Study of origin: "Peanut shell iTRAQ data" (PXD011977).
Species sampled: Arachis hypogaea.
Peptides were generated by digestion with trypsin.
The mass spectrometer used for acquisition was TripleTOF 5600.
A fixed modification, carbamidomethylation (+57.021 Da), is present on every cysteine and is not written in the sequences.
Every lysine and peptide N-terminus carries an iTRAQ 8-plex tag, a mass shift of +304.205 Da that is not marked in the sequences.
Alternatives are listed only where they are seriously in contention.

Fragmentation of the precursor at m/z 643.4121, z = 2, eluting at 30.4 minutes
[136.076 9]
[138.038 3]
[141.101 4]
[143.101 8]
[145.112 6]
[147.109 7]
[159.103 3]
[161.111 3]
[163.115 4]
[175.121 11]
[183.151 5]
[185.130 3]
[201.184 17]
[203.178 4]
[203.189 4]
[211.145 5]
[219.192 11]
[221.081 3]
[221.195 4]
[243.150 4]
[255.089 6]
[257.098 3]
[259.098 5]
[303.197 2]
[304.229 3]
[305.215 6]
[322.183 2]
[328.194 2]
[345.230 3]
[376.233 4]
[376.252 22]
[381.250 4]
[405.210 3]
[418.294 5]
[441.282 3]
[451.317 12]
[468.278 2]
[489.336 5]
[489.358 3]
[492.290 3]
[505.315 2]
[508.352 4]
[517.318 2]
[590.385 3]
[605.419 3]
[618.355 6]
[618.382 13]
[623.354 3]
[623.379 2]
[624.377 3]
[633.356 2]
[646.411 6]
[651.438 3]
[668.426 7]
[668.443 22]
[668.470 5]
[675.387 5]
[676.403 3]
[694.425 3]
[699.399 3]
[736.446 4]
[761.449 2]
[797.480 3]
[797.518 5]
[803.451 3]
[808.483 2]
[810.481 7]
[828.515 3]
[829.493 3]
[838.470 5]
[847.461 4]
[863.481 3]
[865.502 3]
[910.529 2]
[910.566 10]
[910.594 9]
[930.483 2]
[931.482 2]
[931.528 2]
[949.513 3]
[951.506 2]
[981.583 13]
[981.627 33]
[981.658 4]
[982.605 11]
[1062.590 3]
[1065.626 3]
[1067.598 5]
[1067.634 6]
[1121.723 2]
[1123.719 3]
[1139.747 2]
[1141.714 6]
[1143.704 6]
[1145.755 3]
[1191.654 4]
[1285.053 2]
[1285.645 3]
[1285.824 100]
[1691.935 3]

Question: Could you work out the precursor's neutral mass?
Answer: Multiplying (m/z − 1.00728) by 2 gives a neutral mass of 1284.810 Da.

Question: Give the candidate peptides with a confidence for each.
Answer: AIEPLLGIR [0.99]

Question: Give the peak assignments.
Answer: 175.12 y1, 345.23 y3, 668.44 y6, 797.48 y7, 910.57 y8, 376.25 b1, 489.34 b2, 618.38 b3, 828.52 b5, 328.19 y3-NH3, 441.28 y4-NH3, 590.39 a3, 1285.82 prec, 305.22 cleaved tag

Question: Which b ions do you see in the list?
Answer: b1, b2, b3 and b5.

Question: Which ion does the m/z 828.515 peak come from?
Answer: The peak at m/z 828.515 is assigned to b5, which represents the first 5 residues (AIEPL), charge 1+.

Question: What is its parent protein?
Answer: Alpha-mannosidase (Ahy_A10g047800, A0A445B3J8), residues 588 to 596 (shared; other genes: 1).

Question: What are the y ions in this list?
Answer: y1, y3, y6, y7 and y8.